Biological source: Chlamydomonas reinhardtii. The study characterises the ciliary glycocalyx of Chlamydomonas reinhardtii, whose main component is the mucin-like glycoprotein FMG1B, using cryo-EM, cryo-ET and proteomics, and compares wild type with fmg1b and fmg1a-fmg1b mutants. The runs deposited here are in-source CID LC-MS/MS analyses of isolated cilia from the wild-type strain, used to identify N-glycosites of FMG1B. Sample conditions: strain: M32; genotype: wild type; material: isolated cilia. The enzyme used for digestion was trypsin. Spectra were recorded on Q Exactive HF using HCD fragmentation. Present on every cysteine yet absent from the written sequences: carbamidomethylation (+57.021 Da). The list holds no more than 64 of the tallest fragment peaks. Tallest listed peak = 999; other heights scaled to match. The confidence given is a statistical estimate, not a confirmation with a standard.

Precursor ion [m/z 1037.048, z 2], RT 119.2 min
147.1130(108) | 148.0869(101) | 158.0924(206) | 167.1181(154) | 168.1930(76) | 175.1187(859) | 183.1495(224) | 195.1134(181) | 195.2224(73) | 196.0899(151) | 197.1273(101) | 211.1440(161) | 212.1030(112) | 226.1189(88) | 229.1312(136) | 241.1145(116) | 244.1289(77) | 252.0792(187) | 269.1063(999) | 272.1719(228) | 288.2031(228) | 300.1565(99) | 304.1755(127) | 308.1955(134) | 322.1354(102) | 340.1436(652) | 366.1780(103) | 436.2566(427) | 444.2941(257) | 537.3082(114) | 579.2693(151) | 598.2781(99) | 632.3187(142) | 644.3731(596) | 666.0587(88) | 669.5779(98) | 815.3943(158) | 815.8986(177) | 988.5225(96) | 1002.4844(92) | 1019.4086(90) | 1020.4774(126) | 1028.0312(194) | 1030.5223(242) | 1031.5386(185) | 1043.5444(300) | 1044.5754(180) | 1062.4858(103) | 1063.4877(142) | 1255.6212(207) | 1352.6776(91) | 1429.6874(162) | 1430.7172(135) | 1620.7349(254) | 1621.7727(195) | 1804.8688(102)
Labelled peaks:
- y1 +R, 175.1187
- y4 +VVA, 444.2941
- y6 +AE, 644.3731
- y10, 1043.5444
- y12 +PD, 1255.6212
- y18 2+, 988.5225
- b2 +PP, 195.1134
- b3 +I, 308.1955
- b4 +Q, 436.2566
- b9, 1030.5223
- b13, 1429.6874
- b15 2+ +AE, 815.3943
- y1-NH3, 158.0924
- y2-NH3, 229.1312
- a2, 167.1181
- p-H2O 2+, 1028.0312
- int LDA, 300.1565
- b15 2+ isotope, 815.8986
Candidate peptides:
- PPIQPERPDGNLDAEVVAR	0.99
Elemental formula: C89H145N27O30
Calculated mass: 2072.0651 Da
Share of listed intensity explained: 42%
Cleavages seen: 9 of 18
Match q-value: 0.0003
From protein: adenylate kinase (CHLRE_12g519950v5, A0A2K3D425)
Location: 1384-1402
Protein's organism: Chlamydomonas reinhardtii